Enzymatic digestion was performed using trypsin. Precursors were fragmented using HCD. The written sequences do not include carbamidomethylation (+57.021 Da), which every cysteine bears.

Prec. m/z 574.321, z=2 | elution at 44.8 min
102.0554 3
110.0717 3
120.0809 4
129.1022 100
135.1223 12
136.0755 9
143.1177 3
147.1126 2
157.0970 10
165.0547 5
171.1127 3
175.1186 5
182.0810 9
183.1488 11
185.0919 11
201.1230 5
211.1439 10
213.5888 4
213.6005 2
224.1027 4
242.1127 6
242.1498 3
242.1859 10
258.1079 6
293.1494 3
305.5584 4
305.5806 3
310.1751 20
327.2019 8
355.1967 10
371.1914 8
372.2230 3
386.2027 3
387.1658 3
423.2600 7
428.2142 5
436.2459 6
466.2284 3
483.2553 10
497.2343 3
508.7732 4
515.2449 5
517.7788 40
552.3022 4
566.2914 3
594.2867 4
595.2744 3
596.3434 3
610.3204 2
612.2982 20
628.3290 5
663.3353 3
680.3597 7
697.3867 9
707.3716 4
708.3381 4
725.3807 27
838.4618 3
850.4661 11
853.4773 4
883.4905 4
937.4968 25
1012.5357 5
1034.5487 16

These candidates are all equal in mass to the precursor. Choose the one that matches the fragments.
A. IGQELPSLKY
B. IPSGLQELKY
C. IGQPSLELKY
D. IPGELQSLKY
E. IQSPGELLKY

B = IPSGLQELKY. How many b and y ions does each candidate match? 9 for A, 14 for B, 11 for C, 9 for D and 10 for E.

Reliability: 0.99
Peaks accounted for: 102.06 [E immonium] | 136.08 [Y immonium] | 143.12 [internal-GL-28] | 157.10 [internal-PS-28] | 171.11 [internal-GL] | 182.08 [y1] | 183.15 [a2] | 185.09 [internal-PS] | 211.14 [b2] | 224.10 [internal-PSG-18] | 242.11 [internal-PSG] | 242.15 [internal-LQ] | 242.19 [internal-LK] | 258.11 [internal-QE] | 293.15 [y2-17] | 310.18 [y2] | 327.20 [a4] | 355.20 [b4] | 371.19 [internal-LQE] | 386.20 [internal-SGLQ] | 423.26 [y3] | 428.21 [internal-GLQE] | 483.26 [internal-PSGLQ] | 508.77 [y9-18(2+)] | 517.78 [y9(2+)] | 552.30 [y4] | 596.34 [b6] | 612.30 [internal-PSGLQE] | 663.34 [y5-17] | 680.36 [y5] | 697.39 [a7] | 707.37 [b7-18] | 725.38 [b7] | 838.46 [b8] | 850.47 [y7] | 937.50 [y8] | 1034.55 [y9]